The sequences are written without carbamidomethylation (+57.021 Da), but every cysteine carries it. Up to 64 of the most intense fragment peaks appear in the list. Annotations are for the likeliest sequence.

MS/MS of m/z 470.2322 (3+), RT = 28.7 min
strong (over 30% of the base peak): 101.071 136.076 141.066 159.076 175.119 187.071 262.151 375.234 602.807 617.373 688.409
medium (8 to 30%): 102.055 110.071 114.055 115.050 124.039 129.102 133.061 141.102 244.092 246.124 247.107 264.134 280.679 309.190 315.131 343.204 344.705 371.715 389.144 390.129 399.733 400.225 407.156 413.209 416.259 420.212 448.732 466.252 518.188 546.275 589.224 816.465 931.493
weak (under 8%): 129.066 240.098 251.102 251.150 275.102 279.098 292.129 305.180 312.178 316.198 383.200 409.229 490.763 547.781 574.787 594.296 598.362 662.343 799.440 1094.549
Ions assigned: 159.076 -> a2, 375.234 -> y3, 187.071 -> b2, 602.807 -> y9-H2O^2+, 262.151 -> y2, 101.071 -> immonium Q, 688.409 -> y5, 136.076 -> immonium Y, 617.373 -> y4, 175.119 -> y1, 931.493 -> y7, 102.055 -> immonium E, 400.225 -> y6-NH3^2+, 816.465 -> y6, 407.156 -> QYD internal, 264.134 -> QY-CO internal, 244.092 -> DQ internal, 399.733 -> y6-H2O^2+, 309.190 -> y4^2+, 315.131 -> b3, 466.252 -> y7^2+, 344.705 -> y5^2+, 547.781 -> y8^2+, 799.440 -> y6-NH3, 279.098 -> YD internal, 292.129 -> QY internal, 1094.549 -> y8, 251.102 -> YD-CO internal
Proposed sequence: GEQYDQAK[+114.0429]LSR [secure]
Molecular formula: C58H93N19O22
Calculated mass: 1407.6743 Da
Precursor error: +0.4 ppm
Share of listed intensity explained: 67%
Protein's organism: Mus musculus
Neutral mass: 1407.675 Da
Residues whose order the peaks leave open: G1-E2

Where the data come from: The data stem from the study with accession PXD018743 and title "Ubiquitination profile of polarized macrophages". The sample was taken from Mus musculus. Sample details: material: macrophages; treatment: interleukin-4; extract: K-ε-GG ubiquitin remnant peptide enrichment. Proteolysis was carried out with trypsin. Tandem mass spectra were obtained on Q Exactive by means of HCD fragmentation.